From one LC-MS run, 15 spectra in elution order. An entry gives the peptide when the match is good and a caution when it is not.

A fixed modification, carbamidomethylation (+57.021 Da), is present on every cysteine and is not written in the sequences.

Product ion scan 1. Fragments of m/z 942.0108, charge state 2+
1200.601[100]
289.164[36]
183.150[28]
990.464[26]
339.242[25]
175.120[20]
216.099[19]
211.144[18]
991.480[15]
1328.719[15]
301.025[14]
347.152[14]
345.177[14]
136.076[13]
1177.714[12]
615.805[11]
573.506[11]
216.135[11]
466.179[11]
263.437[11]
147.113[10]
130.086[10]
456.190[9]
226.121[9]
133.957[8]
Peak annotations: {"y1": 175.120, "y2": 289.164, "y8": 990.464, "y10": 1200.601, "b2": 216.135, "b3": 345.177, "internal PI-CO": 183.150, "internal PI": 211.144, "internal PIK": 339.242}
Best candidate: SKEPIKPIPINFDDNR 85%; or other 15%
Calculated mass: 1881.9949 Da
Backbone bonds with an ion: 6 of 15
Observed mass: 1882.007 Da
Residues the ladder does not order: S1-K2, P4-K6, P7-I8, P9-D14

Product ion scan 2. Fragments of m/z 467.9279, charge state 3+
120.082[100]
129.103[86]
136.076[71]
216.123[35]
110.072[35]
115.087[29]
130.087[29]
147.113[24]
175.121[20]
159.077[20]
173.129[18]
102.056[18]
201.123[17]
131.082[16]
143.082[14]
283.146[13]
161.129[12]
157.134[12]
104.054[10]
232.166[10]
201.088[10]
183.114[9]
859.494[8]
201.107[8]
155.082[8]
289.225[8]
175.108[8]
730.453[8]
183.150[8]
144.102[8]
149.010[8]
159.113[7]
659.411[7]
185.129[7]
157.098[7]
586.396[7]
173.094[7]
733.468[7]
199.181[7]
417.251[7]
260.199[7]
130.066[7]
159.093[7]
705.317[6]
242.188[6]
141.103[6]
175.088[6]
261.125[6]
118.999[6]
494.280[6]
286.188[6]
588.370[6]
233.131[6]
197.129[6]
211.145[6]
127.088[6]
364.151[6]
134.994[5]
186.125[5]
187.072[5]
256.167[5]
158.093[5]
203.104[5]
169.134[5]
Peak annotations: {"y1": 147.113, "y2": 289.225, "y5": 588.370, "y6": 659.411, "y7": 730.453, "y8": 859.494, "b2": 143.082, "b3": 256.167, "y1-H2O": 129.103, "y1-NH3": 130.087, "a2": 115.087, "E immonium": 102.056}
Best candidate: AALSAEEAADALK(me)K 85%; or AALSAEEAAD(me)ALKK 5%
Calculated mass: 1400.7511 Da
Backbone bonds with an ion: 8 of 13
Observed mass: 1400.762 Da
Residues the ladder does not order: S4-E6, D10-L12

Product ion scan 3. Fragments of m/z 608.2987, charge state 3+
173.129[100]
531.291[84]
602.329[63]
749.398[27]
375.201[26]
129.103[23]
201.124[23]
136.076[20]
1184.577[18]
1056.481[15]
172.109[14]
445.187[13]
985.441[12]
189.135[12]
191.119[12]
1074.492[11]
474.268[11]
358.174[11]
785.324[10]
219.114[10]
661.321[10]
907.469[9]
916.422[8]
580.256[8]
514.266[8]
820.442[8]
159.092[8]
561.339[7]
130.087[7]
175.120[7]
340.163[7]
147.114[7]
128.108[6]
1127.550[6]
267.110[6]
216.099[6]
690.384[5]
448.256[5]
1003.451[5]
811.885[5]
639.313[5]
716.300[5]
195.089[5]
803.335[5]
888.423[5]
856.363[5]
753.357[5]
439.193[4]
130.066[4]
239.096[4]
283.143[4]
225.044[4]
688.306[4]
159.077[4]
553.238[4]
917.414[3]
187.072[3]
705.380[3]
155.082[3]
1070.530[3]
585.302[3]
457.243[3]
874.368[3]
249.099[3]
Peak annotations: {"y1": 189.135, "y3": 375.201, "y4": 474.268, "y5": 531.291, "y6": 602.329, "y7": 749.398, "y8": 820.442, "y9": 907.469, "y10": 1070.530, "y11": 1127.550, "y12": 1184.577, "y13++": 661.321, "y16++": 811.885, "b2": 201.124, "b6": 639.313, "b8": 753.357, "b9": 916.422, "b10": 1003.451, "b11": 1074.492, "y1-NH3": 172.109, "y3-NH3": 358.174, "y4-NH3": 457.243, "y5-NH3": 514.266, "y6-NH3": 585.302, "b10-H2O": 985.441, "b11-H2O": 1056.481, "a2": 173.129, "a9": 888.423, "internal SA": 159.077, "internal GE": 187.072, "internal AF-CO": 191.119, "internal HG": 195.089, "internal AF": 219.114, "internal EH-H2O": 249.099, "internal EH": 267.110, "internal ATEH": 439.193, "Y immonium": 136.076}
Best candidate: SIATEHGGYSAFAGVGER(me) 50%; or SIATEHGGYSAFAGVGE(me)R 35%
Observed mass: 1821.874 Da

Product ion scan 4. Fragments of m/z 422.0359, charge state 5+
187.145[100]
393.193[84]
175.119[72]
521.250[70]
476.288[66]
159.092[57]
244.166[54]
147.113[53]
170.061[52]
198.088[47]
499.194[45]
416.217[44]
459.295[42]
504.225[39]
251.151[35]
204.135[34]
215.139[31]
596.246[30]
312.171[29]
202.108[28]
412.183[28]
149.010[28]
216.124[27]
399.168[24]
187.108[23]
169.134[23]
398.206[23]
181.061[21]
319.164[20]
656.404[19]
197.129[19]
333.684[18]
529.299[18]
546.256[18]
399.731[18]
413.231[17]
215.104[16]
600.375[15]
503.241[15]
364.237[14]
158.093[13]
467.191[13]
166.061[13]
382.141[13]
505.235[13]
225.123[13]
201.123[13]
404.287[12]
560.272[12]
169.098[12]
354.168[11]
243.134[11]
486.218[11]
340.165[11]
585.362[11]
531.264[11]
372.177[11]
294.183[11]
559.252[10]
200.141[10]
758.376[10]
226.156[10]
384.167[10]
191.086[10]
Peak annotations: nothing assigned
Best candidate: no reliable match
Observed mass: 2105.143 Da

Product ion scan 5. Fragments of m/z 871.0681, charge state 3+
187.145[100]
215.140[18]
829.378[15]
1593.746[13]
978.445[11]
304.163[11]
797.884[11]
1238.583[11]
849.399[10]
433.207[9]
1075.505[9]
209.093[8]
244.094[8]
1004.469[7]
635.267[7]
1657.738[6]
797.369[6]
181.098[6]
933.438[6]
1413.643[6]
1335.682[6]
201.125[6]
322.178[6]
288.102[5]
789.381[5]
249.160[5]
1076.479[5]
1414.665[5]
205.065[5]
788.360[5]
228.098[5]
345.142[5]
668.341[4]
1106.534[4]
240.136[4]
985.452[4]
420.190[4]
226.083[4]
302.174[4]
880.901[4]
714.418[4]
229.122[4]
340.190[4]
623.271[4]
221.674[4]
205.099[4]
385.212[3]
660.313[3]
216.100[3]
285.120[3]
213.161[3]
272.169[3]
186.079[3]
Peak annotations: {"y2": 304.163, "y3": 433.207, "y5": 635.267, "y7": 849.399, "y8": 978.445, "y9": 1106.534, "y12": 1413.643, "y14": 1657.738, "y14++": 829.378, "b2": 215.140, "b3": 302.174, "y14-CH4SO": 1593.746, "b4-H2O": 385.212, "b9-H2O": 933.438, "a2": 187.145, "internal IS": 201.125, "internal M(ox)G": 205.065, "internal GF": 205.099, "internal NE-CO": 216.100, "internal NE-H2O": 226.083, "internal NE": 244.094, "internal NET": 345.142, "internal TGFN": 420.190}
Best candidate: TISTGFNETPM(ox)GSYKETLSDEER isolated at M+3 85%; or other 15%
Calculated mass: 2607.1646 Da
Backbone bonds with an ion: 10 of 22
Observed mass: 2610.182 Da (M+3 peak)
Residues the ladder does not order: T1-I2, T4-T9, P10-M11, G12-Y14, T17-L18, S19-D20, E22-R23

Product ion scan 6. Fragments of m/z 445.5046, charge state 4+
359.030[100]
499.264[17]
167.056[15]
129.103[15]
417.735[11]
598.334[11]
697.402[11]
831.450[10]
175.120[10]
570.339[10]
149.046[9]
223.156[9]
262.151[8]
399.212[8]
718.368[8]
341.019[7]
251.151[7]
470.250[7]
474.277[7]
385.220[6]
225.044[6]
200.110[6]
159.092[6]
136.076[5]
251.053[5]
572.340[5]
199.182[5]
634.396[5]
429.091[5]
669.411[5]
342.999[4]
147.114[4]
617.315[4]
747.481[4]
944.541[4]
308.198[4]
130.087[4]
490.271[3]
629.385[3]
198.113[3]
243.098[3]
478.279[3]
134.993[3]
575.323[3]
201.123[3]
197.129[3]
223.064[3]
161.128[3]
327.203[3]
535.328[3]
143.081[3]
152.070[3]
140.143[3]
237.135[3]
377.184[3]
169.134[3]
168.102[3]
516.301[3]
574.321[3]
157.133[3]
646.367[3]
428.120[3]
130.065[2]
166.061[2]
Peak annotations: {"y1": 175.120, "y2": 262.151, "y3": 399.212, "y3++": 200.110, "y4": 470.250, "y5": 617.315, "y6": 718.368, "y7": 831.450, "y8": 944.541, "b3": 385.220, "b4": 499.264, "b5": 598.334, "b6": 697.402, "b7++": 417.735, "b8++": 474.277, "b10-H2O++": 572.340, "b11-NH3++": 646.367, "a5": 570.339, "a6": 669.411}
Best candidate: RLDNVVHLLTFAHSR isolated at M+1 99%
Calculated mass: 1776.9747 Da
Backbone bonds with an ion: 12 of 14
Observed mass: 1777.989 Da (M+1 peak)
Residues the ladder does not order: R1-D3

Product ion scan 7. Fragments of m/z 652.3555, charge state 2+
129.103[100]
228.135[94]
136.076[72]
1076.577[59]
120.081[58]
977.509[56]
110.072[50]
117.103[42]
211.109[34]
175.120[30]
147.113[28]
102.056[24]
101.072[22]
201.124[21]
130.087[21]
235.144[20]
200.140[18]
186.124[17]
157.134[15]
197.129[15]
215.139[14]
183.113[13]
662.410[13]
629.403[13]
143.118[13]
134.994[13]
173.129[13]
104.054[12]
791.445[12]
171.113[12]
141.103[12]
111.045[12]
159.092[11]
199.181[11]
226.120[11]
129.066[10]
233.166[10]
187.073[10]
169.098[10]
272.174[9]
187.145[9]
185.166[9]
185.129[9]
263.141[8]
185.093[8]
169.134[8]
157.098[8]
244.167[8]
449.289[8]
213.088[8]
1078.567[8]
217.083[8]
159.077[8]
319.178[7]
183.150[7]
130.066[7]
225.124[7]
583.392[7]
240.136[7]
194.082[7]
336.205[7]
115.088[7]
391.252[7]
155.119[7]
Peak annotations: {"y2": 336.205, "y3": 449.289, "y6": 791.445, "y8": 977.509, "y9": 1076.577, "b2": 228.135, "y2-NH3": 319.178, "b2-NH3": 211.109, "a2": 200.140, "Q immonium": 101.072, "E immonium": 102.056, "F immonium": 120.081}
Best candidate: VQVGEENVLFR(me) 40%; or other 60%
Observed mass: 1302.696 Da

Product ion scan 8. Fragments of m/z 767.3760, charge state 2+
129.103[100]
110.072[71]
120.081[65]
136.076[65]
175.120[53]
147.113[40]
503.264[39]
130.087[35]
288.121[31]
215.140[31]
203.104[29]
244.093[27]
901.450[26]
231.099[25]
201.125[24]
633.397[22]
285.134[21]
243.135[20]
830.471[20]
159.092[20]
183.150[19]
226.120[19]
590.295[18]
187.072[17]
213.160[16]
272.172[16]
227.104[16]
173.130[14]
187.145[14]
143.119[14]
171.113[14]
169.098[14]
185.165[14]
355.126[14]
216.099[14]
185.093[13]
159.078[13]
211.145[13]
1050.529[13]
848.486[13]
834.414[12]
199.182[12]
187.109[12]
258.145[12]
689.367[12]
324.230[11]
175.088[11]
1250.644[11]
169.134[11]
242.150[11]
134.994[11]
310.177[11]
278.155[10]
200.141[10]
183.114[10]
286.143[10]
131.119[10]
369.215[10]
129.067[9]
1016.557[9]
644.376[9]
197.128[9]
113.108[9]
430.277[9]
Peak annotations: {"y1": 147.113, "y2": 278.155, "y4": 503.264, "y5": 590.295, "y6": 689.367, "y8": 901.450, "b2": 243.135, "y1-H2O": 129.103, "y1-NH3": 130.087, "a2": 215.140, "internal N(deam)GA": 244.093, "F immonium": 120.081}
Best candidate: LEN(deam)GAFPDVSPQMK 50%; or LENGAFPDVSPQMK isolated at M+1 40%
Observed mass: 1532.737 Da

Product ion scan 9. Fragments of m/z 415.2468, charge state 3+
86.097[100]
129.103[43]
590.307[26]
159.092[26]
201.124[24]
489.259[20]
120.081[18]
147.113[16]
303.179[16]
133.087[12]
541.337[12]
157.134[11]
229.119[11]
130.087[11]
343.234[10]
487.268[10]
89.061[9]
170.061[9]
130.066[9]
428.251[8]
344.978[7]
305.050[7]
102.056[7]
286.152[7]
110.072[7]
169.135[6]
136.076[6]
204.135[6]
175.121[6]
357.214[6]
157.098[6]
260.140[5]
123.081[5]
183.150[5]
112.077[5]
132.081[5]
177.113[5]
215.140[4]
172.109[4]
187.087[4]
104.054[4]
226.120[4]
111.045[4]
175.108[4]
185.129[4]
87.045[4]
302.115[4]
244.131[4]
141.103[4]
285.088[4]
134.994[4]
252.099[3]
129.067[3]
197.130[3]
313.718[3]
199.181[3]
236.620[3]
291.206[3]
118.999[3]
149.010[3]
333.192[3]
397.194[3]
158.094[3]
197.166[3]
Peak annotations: {"y2": 303.179, "y3": 489.259, "y4": 590.307, "b2": 185.129, "b4": 428.251, "b5": 541.337, "y1-NH3": 172.109, "y2-NH3": 286.152, "y3-NH3++": 236.620, "a2": 157.134, "internal LKD": 357.214, "L/I immonium": 86.097, "W immonium": 159.092}
Best candidate: ALKDLITWNR(me) 70%; or other 30%
Observed mass: 1242.719 Da

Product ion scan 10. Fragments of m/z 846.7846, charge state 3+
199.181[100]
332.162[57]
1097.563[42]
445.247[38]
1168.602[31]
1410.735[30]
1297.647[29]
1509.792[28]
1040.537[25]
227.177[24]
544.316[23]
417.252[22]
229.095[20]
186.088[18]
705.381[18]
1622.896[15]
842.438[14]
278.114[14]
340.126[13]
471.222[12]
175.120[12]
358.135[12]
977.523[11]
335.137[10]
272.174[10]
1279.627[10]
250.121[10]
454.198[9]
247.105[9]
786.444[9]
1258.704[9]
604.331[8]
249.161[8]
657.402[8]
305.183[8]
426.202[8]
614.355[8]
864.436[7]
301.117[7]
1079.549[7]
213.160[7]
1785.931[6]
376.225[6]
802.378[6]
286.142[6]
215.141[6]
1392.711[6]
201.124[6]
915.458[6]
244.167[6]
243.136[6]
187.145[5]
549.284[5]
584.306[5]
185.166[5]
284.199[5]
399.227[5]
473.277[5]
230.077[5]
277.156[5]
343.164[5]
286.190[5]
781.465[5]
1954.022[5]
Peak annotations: {"y3": 305.183, "y6": 604.331, "y7": 705.381, "y8": 842.438, "y10": 1040.537, "y11": 1097.563, "y11++": 549.284, "y12": 1168.602, "y13": 1297.647, "y14": 1410.735, "y15": 1509.792, "y16": 1622.896, "y17": 1785.931, "y19": 1954.022, "y19++": 977.523, "b2": 227.177, "b3": 284.199, "b4": 399.227, "b6": 584.306, "b9": 915.458, "y2-NH3": 201.124, "y11-H2O": 1079.549, "y13-H2O": 1279.627, "y14-H2O": 1392.711, "a2": 199.181, "internal IV-CO": 185.166, "internal GQ": 186.088, "internal IV": 213.160, "internal LE-CO": 215.141, "internal GDG": 230.077, "internal LE": 243.136, "internal YI-CO": 249.161, "internal YI": 277.156, "internal IGD": 286.142, "internal DGQ": 301.117, "internal PAY": 332.162, "internal IGDG": 343.164, "internal GDGQ": 358.135, "internal YIV": 376.225, "internal PAYI": 445.247, "internal PAYIV": 544.316, "internal PAYIVL": 657.402}
Best candidate: IIGDGQPAYIVLEAGPTHTGLESAK isolated at M+1 99%
Calculated mass: 2536.3173 Da
Backbone bonds with an ion: 16 of 24
Observed mass: 2537.332 Da (M+1 peak)
Residues the ladder does not order: G5-Q6, P7-A8, P16-T17, G20-E22, S23-K25

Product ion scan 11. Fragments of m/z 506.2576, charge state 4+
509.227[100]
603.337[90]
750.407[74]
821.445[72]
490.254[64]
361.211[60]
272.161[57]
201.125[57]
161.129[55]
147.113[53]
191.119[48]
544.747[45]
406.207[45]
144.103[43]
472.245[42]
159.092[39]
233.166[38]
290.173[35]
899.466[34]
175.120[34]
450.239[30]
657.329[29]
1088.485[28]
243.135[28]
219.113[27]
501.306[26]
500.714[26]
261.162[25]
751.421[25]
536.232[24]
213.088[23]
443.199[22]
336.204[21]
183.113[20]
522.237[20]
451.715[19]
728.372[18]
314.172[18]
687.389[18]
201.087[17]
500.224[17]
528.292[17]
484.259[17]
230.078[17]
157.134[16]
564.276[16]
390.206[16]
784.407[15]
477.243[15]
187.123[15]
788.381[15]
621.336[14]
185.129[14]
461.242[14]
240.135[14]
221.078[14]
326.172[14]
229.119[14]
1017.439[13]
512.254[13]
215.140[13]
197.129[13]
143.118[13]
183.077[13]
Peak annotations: {"y1": 147.113, "y2": 290.173, "y3": 361.211, "y4": 490.254, "y5": 603.337, "y6": 750.407, "y7": 821.445, "b4": 528.292, "b5": 657.329, "b6": 788.381, "b7++": 451.715, "b8": 1017.439, "b8++": 509.227, "b9": 1088.485, "b9++": 544.747, "y2-H2O": 272.161, "y4-H2O": 472.245, "b7-NH3++": 443.199, "b8-H2O++": 500.224, "b8-NH3++": 500.714, "b9-NH3++": 536.232, "internal AI-CO": 157.134, "internal EA-H2O": 183.077, "internal AI": 185.129, "internal AF-CO": 191.119, "internal EA": 201.087, "internal LE-CO": 215.140, "internal AF": 219.113, "internal ND": 230.078, "internal FL-CO": 233.166, "internal LE": 243.135, "internal FL": 261.162, "internal LEA": 314.172, "internal FLE": 390.206, "internal AFLE": 461.242}
Best candidate: RKNEEMNDAIAFLEAE(me)K 60%; or RKNEEMNDAIAFLEAEK(me) 30%
Observed mass: 2021.001 Da

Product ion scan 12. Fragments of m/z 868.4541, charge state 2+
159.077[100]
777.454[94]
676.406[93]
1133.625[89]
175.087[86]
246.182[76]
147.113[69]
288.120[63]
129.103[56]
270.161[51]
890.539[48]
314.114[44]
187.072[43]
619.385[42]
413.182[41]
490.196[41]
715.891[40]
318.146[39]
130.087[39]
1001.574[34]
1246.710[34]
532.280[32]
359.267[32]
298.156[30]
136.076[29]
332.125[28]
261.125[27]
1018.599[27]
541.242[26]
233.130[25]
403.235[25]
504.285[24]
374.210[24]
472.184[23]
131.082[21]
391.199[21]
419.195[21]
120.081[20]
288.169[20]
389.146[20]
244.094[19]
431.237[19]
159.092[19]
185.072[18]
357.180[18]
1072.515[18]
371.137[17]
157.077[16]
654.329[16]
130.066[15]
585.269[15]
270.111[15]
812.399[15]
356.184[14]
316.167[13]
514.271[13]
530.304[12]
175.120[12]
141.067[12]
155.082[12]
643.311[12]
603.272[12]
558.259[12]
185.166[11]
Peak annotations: {"y1": 147.113, "y2": 246.182, "y3": 359.267, "y5": 619.385, "y6": 676.406, "y7": 777.454, "y8": 890.539, "y9": 1018.599, "y10": 1133.625, "y11": 1246.710, "b2": 159.077, "b3": 288.120, "b4": 490.196, "y1-H2O": 129.103, "y1-NH3": 130.087, "y9-NH3": 1001.574, "y12-H2O++": 715.891, "b2-H2O": 141.067, "b3-H2O": 270.111, "b4-H2O": 472.184, "b5-H2O": 585.269, "a2": 131.082, "internal GP": 155.082, "internal GE": 187.072, "internal PY-CO": 233.130, "internal DQ": 244.094, "internal PY": 261.125, "internal EW(ox)-H2O": 314.114, "internal W(ox)L": 316.167, "internal GPY": 318.146, "internal EW(ox)": 332.125, "internal LDQ": 357.180, "internal GEW(ox)-H2O": 371.137, "internal PYI": 374.210, "internal GEW(ox)": 389.146, "internal TGPY": 419.195, "Y immonium": 136.076, "W immonium": 159.092}
Best candidate: TGEW(ox)LDQLTGPYIVK 90%
Calculated mass: 1734.8829 Da
Backbone bonds with an ion: 12 of 14
Observed mass: 1734.894 Da
Residues the ladder does not order: T1-G2, P11-Y12

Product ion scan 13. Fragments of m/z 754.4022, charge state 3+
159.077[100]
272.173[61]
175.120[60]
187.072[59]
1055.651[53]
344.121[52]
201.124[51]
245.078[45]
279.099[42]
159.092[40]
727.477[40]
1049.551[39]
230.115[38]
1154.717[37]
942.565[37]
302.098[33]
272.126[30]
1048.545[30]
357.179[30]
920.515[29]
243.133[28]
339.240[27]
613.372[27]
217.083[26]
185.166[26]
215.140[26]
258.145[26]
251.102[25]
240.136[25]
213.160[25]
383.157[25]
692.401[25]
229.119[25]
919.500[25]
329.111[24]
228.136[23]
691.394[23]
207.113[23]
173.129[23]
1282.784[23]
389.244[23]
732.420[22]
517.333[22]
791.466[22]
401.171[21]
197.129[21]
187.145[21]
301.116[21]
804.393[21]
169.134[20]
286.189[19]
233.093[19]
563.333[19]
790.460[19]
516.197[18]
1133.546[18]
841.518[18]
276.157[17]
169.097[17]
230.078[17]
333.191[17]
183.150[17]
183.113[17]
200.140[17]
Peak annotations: {"y2": 276.157, "y3": 389.244, "y4": 517.333, "y6": 727.477, "y7": 841.518, "y8": 942.565, "y9": 1055.651, "y10": 1154.717, "y11": 1282.784, "b2": 187.072, "y2-H2O": 258.145, "b19-H2O++": 1048.545, "a2": 159.077, "internal GVD": 272.126, "internal DEG": 302.098, "internal PIK": 339.240, "internal DIQ": 357.179, "internal DEGV": 401.171}
Best candidate: DAYDEGVDIQVLTNPIKIEK isolated at M+1 99%
Calculated mass: 2259.1634 Da
Backbone bonds with an ion: 10 of 19
Observed mass: 2260.185 Da (M+1 peak)
Residues the ladder does not order: D1-A2, Y3-I9, P15-I16, E19-K20

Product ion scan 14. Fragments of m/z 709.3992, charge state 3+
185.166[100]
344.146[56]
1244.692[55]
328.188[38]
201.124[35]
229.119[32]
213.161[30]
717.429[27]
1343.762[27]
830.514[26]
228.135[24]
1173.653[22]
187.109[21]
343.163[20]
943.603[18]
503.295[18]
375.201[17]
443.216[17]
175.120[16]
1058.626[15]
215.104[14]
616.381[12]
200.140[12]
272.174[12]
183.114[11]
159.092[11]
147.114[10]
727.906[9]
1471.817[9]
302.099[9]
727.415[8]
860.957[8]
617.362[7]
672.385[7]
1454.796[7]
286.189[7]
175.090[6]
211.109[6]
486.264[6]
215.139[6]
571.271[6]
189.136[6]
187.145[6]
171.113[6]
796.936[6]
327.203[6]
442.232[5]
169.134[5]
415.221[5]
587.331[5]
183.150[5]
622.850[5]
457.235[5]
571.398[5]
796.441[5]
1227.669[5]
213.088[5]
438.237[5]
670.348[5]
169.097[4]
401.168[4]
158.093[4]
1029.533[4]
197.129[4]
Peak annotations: {"y1": 175.120, "y3": 375.201, "y4": 503.295, "y5": 616.381, "y6": 717.429, "y7": 830.514, "y8": 943.603, "y9": 1058.626, "y10": 1173.653, "y10++": 587.331, "y11": 1244.692, "y11++": 622.850, "y12": 1343.762, "y12++": 672.385, "y13": 1471.817, "b2": 213.161, "b3": 328.188, "y1-NH3": 158.093, "y11-NH3": 1227.669, "y13-NH3": 1454.796, "y13-H2O++": 727.415, "y13-NH3++": 727.906, "a2": 185.166, "internal VA": 171.113, "internal DV-CO": 187.109, "internal LT-CO": 187.145, "internal LT-H2O": 197.129, "internal VQ-CO": 200.140, "internal ID-CO": 201.124, "internal DV": 215.104, "internal LT": 215.139, "internal VQ": 228.135, "internal ID": 229.119, "internal ADD": 302.099, "internal VQV": 327.203, "internal DVQ": 343.163, "internal DLD": 344.146, "internal VADD": 401.168, "internal DVQV": 442.232, "internal DLDV": 443.216, "internal IDLD": 457.235}
Best candidate: VIDLDVQVADDILTIKGE(me)R 85%; or other 15%
Calculated mass: 2125.1630 Da
Backbone bonds with an ion: 14 of 18
Observed mass: 2125.176 Da
Residues the ladder does not order: V1-I2, L4-V6, G17-E18

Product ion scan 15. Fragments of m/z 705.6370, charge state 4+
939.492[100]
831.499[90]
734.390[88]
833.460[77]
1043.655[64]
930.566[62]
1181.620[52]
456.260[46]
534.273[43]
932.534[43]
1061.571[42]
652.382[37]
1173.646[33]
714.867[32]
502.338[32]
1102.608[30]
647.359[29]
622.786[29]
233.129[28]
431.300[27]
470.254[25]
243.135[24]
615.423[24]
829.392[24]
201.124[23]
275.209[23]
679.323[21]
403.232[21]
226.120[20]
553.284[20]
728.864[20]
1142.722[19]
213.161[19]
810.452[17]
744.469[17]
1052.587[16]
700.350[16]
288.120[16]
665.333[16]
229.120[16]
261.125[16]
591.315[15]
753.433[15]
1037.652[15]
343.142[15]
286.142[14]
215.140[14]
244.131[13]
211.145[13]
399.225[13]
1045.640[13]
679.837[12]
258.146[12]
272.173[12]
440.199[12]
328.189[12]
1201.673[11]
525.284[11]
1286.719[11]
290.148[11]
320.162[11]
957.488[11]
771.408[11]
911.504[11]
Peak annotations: {"y2": 275.209, "y4": 431.300, "y5": 502.338, "y6": 615.423, "y7": 744.469, "y8": 831.499, "y9": 930.566, "y10": 1043.655, "y11": 1142.722, "b3": 320.162, "internal GDL": 286.142, "internal DLV": 328.189, "internal PPMN": 440.199, "internal PPMNI": 553.284, "internal PPMNIF": 700.350}
Best candidate: GVYPPMNIFEKDGDLVLVSELAGVKK isolated at M+1 90%
Calculated mass: 2817.4987 Da
Backbone bonds with an ion: 10 of 25
Observed mass: 2818.519 Da (M+1 peak)
Residues the ladder does not order: G1-Y3, P4-L15, G23-V24

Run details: Species in the dataset: Candidatus Kuenenia stuttgartensis and Candidatus Brocadia sapporoensis. Recorded for this sample: material: enrichment culture biomass. Digest: trypsin. The spectra come from Q Exactive, and fragmentation was by HCD.